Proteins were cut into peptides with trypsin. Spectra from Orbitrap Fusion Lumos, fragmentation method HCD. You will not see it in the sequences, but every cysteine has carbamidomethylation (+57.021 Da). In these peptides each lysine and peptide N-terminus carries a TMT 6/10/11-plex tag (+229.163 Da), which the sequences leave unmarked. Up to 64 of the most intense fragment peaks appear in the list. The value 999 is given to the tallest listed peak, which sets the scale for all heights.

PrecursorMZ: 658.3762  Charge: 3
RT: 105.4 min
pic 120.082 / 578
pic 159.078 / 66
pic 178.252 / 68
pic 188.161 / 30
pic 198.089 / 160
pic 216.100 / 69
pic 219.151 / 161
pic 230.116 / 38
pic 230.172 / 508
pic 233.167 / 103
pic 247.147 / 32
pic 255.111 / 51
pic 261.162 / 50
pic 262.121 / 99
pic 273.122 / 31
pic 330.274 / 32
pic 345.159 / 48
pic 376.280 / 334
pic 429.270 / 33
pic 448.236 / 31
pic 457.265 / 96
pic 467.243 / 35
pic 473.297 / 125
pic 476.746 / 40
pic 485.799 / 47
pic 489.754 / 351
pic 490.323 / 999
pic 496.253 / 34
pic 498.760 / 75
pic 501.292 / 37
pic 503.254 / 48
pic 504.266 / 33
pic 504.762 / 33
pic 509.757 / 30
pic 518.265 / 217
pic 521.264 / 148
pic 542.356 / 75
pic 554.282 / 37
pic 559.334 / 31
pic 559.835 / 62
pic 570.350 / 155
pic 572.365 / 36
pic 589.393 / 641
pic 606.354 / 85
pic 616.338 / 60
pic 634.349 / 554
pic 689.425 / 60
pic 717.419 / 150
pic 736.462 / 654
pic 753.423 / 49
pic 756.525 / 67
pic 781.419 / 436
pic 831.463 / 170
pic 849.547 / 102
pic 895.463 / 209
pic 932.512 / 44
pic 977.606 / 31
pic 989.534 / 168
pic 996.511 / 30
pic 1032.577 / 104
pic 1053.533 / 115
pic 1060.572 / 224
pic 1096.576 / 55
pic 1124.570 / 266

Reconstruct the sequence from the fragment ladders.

At charge 3+, a precursor m/z of 658.3762 gives a neutral mass of 1972.107 Da.

Take water plus a proton (19.018) as the start and read the y series from the C-terminus:
y1 376.280: +357.262 = K(+229.16)
y2 490.323: +114.043 = N
y3 589.393: +99.070 = V
y4 736.462: +147.069 = F
y5 849.547: +113.085 = L/I
y? 977.606: +128.059 = a gap (could be Q, or A + G, in either order)
Step from the final y ion to the whole peptide (MH+): 995.51 = a gap, left open

Reading from the N-terminal end, the b series starts at a proton (1.007):
b? 521.264: +520.257 = a gap, left open
b? 634.349: +113.085 = L/I
b? 781.419: +147.070 = F
b? 895.463: +114.044 = N
b? 996.511: +101.048 = T
b? 1053.533: +57.022 = G
b? 1124.570: +71.037 = A

Result: [520.257 Da]LFNTGALFVNK, incomplete where a mass is shown. Mass does not tell L from I, so L stands for either.

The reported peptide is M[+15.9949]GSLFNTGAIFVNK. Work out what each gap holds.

520.257: [+229.1629]-M[+15.9949]GS, 520.252 by calculation
Peptide mass: 1972.086 Da (calculated).

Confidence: 0.99
Marked peaks: Imm-F = 120.08 | TG internal = 159.08 | NT-H2O internal = 198.09 | NT internal = 216.10 | FV-CO internal = 219.15 | TGA internal = 230.12 | cleaved tag = 230.17 | LF-CO internal = 233.17 | FV internal = 247.15 | NTG-H2O internal = 255.11 | LF internal = 261.16 | FN internal = 262.12 | NTG internal = 273.12 | y1+ = 376.28 | b3-CH4SO+ = 457.27 | y2-NH3+ = 473.30 | y2+ = 490.32 | b3-H2O+ = 503.25 | b3+ = 521.26 | b4-CH4SO+ = 570.35 | y3-NH3+ = 572.37 | y3+ = 589.39 | a4+ = 606.35 | b4-H2O+ = 616.34 | b4+ = 634.35 | b5-CH4SO+ = 717.42 | y4+ = 736.46 | a5+ = 753.42 | b5+ = 781.42 | b6-CH4SO+ = 831.46 | y5+ = 849.55 | b6+ = 895.46 | b7-CH4SO+ = 932.51 | y7+ = 977.61 | b8-CH4SO+ = 989.53 | b7+ = 996.51 | b8+ = 1053.53 | b9-CH4SO+ = 1060.57 | a9+ = 1096.58 | b9+ = 1124.57